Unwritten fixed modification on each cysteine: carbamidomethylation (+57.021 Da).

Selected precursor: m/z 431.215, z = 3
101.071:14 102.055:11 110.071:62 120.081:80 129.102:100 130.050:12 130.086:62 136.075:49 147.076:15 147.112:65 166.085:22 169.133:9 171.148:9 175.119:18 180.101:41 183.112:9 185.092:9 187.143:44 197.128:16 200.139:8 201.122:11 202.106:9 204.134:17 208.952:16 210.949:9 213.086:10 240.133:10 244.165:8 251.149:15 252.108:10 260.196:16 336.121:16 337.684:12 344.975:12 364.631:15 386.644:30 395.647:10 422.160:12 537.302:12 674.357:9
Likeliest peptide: IM[Oxidation]EDLHNYLK (90%)
PTMs: oxidation on M2 | Formula: C57H90N14O18S | Monoisotopic mass: 1290.6278 Da | Bonds covered: 4 of 9 | Neutral mass: 1290.623 Da | Order taken from the database: I1-L5, N7-Y8
Peak assignments: {"y(1)": 147.112, "y(2)": 260.196, "y(4)": 537.302, "y(5)": 674.357, "y(5)++": 337.684, "y(1)-H2O": 129.102, "y(1)-NH3": 130.086, "b(2)-CH4SO": 197.128, "imm. E": 102.055, "imm. H": 110.071, "imm. Y": 136.075}

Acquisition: Digest: trypsin. MS instrument: Q Exactive | fragmentation: HCD.